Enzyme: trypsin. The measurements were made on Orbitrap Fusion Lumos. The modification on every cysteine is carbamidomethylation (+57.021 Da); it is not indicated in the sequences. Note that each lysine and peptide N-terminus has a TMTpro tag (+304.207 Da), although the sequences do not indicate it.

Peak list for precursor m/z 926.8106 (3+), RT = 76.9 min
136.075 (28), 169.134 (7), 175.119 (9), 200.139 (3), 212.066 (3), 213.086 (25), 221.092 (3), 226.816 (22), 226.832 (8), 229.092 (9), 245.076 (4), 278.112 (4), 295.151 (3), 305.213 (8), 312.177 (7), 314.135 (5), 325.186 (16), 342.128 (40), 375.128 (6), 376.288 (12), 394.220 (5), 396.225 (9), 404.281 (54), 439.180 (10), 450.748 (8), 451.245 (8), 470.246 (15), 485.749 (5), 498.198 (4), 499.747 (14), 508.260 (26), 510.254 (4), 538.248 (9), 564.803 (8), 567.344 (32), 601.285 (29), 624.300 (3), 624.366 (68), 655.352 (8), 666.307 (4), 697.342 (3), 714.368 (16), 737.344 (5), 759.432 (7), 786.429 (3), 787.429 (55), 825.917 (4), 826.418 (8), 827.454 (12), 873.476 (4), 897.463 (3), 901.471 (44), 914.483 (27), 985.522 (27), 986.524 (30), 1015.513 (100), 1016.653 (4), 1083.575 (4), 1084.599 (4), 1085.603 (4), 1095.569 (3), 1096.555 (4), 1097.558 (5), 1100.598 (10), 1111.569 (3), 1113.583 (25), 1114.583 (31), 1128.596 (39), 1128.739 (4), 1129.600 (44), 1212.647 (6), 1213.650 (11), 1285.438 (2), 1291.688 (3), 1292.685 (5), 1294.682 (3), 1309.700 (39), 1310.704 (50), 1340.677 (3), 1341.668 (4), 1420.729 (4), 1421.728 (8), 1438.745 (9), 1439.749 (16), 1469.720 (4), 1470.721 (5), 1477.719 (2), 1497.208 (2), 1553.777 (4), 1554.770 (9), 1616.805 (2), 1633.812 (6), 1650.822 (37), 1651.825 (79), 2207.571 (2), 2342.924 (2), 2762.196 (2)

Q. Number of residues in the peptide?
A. It has 22 residues.

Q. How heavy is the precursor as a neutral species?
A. 2777.410 Da; that is (m/z − 1.00728) times 3.

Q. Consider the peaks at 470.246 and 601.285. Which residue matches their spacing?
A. The difference is 131.039, which corresponds to methionine (M), residue mass 131.040.

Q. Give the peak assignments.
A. imm(Y) (136.075) | y1 (175.119) | internal-PD (213.086) | internal-YG (221.092) | internal-NN (229.092) | internal-DE (245.076) | internal-YN (278.112) | y2-NH3 (295.151) | tag ion (305.213) | y2 (312.177) | internal-NIP (325.186) | internal-PDE (342.128) | a1 (376.288) | internal-PVQA (396.225) | b1 (404.281) | internal-PDEP (439.180) | y4 (470.246) | internal-YGYN (498.198) | internal-PDEPV (538.248) | b2 (567.344) | y5 (601.285) | b3 (624.366) | y12²⁺ (655.352) | internal-PDEPVQ (666.307) | y6-NH3 (697.342) | y6 (714.368) | a4 (759.432) | b4 (787.429) | y15²⁺ (825.917) | y7 (827.454) | a5 (873.476) | y8-NH3 (897.463) | b5 (901.471) | y8 (914.483) | y9 (985.522) | y9+i (986.524) | b6 (1015.513) | y10-H2O (1095.569) | y10-NH3 (1096.555) | y10-NH3+i (1097.558) | a7 (1100.598) | b7-NH3 (1111.569) | y10 (1113.583) | y10+i (1114.583) | b7 (1128.596) | b7+i (1129.600) | y11 (1212.647) | y12-H2O (1291.688) | y12-NH3 (1292.685) | y12 (1309.700) | y12+i (1310.704) | b9 (1340.677) | y13-H2O (1420.729) | y13-NH3 (1421.728) | y13 (1438.745) | y13+i (1439.749) | b10 (1469.720) | b10+i (1470.721) | y14 (1553.777) | y15 (1650.822)

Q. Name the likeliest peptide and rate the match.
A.
1. VYGYNNIPDEPVQASLIMGTHR (0.99)

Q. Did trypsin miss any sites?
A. Missed cleavages: none.

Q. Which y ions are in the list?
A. y1, y2, y4, y5, y6, y7, y8, y9, y10, y11, y12, y13, y14 and y15.

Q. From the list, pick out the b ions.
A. b1, b2, b3, b4, b5, b6, b7, b9 and b10.

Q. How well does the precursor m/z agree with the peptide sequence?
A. We calculate m/z 926.8117, so the error is -1.1 ppm.